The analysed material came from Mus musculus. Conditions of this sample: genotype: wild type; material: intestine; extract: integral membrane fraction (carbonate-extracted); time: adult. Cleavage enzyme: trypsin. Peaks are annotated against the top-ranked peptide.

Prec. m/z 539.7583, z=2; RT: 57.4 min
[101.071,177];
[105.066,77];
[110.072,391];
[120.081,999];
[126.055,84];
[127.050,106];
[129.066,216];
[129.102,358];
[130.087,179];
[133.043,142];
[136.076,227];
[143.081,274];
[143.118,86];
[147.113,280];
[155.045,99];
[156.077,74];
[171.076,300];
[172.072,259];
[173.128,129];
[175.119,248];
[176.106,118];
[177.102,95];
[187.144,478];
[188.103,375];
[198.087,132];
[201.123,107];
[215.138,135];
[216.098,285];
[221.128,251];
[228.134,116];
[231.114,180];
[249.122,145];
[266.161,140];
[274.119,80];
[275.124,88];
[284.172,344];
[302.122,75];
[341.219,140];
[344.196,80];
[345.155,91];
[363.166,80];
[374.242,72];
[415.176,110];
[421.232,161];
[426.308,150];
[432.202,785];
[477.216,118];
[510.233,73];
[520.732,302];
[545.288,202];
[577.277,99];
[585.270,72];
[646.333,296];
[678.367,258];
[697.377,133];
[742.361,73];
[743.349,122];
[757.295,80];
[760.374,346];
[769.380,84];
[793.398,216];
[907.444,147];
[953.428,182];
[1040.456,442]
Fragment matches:
120.08 → imm F
432.20 → y3
760.37 → y6
646.33 → y5
172.07 → b2
175.12 → y1
545.29 → y4
907.44 → y7
133.04 → imm C(cam)
743.35 → y6-NH3
415.18 → b4-H2O
155.05 → b2-NH3
742.36 → y6-H2O
Top candidate: GNFNTLPC(cam)R
Match probability: 99%
Alternatives: none
Elemental formula: C45H71N15O14S
Calculated mass: 1077.5026 Da
Bond coverage: 6 of 8
Protein match: Translocating chain-associated membrane protein 2 (Tram2, Q924Z5)
Location: 284-292
Protein's organism: Mus musculus
Observed mass: 1077.502 Da
Looks chimeric with: NTFTLSC(cam)DGSLHHK, charge 3, m/z 539.59; its peaks: y1 147.11, b2 216.10, y2 284.17, b3 363.17, y3 421.23, y6 678.37, y7 793.40, y8 953.43, y9 1040.46